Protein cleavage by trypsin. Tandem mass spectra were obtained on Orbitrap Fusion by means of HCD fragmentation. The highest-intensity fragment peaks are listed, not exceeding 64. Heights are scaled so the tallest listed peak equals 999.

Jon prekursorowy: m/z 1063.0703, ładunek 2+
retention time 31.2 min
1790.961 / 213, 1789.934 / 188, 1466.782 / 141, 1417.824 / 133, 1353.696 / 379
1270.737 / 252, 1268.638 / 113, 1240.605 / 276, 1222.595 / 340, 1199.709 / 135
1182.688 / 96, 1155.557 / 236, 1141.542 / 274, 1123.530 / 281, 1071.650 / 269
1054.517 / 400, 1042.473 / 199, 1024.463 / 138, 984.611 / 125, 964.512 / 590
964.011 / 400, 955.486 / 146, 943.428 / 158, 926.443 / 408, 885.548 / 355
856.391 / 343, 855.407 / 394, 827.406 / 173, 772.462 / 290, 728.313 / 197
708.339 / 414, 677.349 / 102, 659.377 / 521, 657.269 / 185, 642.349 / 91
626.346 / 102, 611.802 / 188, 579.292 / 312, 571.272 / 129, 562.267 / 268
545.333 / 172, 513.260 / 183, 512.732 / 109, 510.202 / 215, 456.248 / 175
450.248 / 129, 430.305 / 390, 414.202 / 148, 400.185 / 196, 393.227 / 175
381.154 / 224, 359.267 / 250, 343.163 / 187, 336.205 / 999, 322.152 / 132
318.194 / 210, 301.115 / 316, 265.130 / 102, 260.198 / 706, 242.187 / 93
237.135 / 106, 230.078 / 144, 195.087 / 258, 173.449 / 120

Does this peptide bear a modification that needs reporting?
None.

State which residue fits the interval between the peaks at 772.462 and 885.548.
Gap: 113.086 | Match: leucine or isoleucine (L/I) | Residue mass: 113.084

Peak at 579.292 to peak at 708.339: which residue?
The interval measures 129.047 and matches glutamate (E), residue mass 129.043.

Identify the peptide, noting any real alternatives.
VVHGGEEFAQSVLINDAVLK (prob. 99%)

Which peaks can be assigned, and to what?
- int HG, 195.087
- int ND, 230.078
- int VH, 237.135
- y2-H2O, 242.187
- y2, 260.198
- int NDA, 301.115
- b3-H2O, 318.194
- b3, 336.205
- int IND, 343.163
- y3, 359.267
- int HGGE, 381.154
- b4, 393.227
- int NDAV, 400.185
- int INDA, 414.202
- y4, 430.305
- b5, 450.248
- int LIND, 456.248
- y5, 545.333
- b11-H2O^2+, 562.267
- b11^2+, 571.272
- b6, 579.292
- b12-H2O^2+, 611.802
- y6-NH3, 642.349
- y6, 659.377
- b13^2+, 677.349
- b7, 708.339
- y7, 772.462
- a8, 827.406
- b8, 855.407
- y8, 885.548
- b9, 926.443
- y18-NH3^2+, 955.486
- y18^2+, 964.011
- y18^2+ iso1, 964.512
- y9, 984.611
- y10, 1071.650
- b11-H2O, 1123.530
- b11, 1141.542
- y11-NH3, 1182.688
- y11, 1199.709
- b12-H2O, 1222.595
- b12, 1240.605
- y12, 1270.737
- b13, 1353.696
- y13, 1417.824
- b14, 1466.782
- y17, 1789.934

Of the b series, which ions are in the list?
b3, b4, b5, b6, b7, b8, b9, b11, b12, b13 and b14.

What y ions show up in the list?
y2, y3, y4, y5, y6, y7, y8, y9, y10, y11, y12, y13, y17 and y18.